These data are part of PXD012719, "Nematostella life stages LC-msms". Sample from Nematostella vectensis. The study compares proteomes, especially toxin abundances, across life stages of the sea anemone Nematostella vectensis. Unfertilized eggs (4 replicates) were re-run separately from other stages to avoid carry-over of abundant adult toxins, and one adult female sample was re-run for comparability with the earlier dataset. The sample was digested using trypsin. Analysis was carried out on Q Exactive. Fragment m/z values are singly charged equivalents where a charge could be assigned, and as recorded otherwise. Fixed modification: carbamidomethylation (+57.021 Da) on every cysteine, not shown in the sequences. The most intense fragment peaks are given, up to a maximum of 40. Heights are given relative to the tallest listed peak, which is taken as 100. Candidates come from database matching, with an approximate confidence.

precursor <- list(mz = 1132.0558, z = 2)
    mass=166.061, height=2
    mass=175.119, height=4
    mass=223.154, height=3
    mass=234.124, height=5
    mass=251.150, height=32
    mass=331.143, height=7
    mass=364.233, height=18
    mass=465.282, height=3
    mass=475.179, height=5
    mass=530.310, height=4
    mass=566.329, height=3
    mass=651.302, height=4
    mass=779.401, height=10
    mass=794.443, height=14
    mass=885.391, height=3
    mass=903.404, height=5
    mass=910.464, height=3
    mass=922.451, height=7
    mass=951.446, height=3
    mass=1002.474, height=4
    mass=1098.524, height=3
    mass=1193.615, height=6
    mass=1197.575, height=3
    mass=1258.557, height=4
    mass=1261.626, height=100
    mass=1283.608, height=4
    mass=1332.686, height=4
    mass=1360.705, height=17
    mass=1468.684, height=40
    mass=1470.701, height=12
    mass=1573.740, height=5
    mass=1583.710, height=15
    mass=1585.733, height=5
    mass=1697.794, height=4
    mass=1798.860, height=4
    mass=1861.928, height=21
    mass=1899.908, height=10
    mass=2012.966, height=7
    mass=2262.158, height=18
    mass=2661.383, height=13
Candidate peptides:
- LHLTTIDPICFGDAFTGVER via the M+1 peak	90%
Theoretical neutral mass: 2261.1151 Da
Marked peaks:
m/z 175.119: y1
m/z 223.154: a2
m/z 251.150: b2
m/z 364.233: b3
m/z 465.282: b4
m/z 566.329: b5
m/z 779.401: y7
m/z 794.443: b7
m/z 951.446: y9
m/z 1098.524: y10
m/z 1258.557: y11
m/z 1468.684: y13
m/z 1583.710: y14